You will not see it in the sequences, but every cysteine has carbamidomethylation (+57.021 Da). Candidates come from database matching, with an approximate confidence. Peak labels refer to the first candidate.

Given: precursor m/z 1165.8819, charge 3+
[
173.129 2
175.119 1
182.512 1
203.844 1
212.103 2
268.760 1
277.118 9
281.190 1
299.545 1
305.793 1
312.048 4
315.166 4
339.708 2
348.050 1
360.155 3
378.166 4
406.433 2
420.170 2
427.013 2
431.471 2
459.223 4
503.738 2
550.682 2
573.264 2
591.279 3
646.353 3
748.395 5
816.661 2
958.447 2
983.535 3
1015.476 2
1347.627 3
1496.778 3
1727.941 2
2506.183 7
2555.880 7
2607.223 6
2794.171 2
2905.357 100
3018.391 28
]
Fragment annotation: 175.119 -> y1+, 212.103 -> int(NP), 277.118 -> b2+, 315.166 -> y5-NH3++, 360.155 -> b3-H2O+, 378.166 -> b3+, 459.223 -> b4-H2O+, 573.264 -> b5-H2O+, 591.279 -> b5+, 646.353 -> y5+, 748.395 -> y13++, 983.535 -> y8+, 1347.627 -> y24++, 2506.183 -> y22+, 2607.223 -> y23+, 2905.357 -> y26+
Best hit: FETVNPNSTSSWFTESDAPQTSVTHVTQLER (confidence 0.90)
Modified residues: none
Chemical formula: C151H227N41O55
Precursor mass error: +0.4 ppm
Bond coverage: 10 of 30
Species: Mus musculus
Precursor neutral mass: 3494.624 Da
Residues the ladder does not order: F1-E2, V4-N5, P6-N7, S10-A18, P19-V23, T24-V26, T27-E30

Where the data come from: Derived from Mus musculus. Cleaved with trypsin. For these measurements the instrument was Q Exactive HF. Fragments with a clear isotope pattern were recalculated as singly charged ions.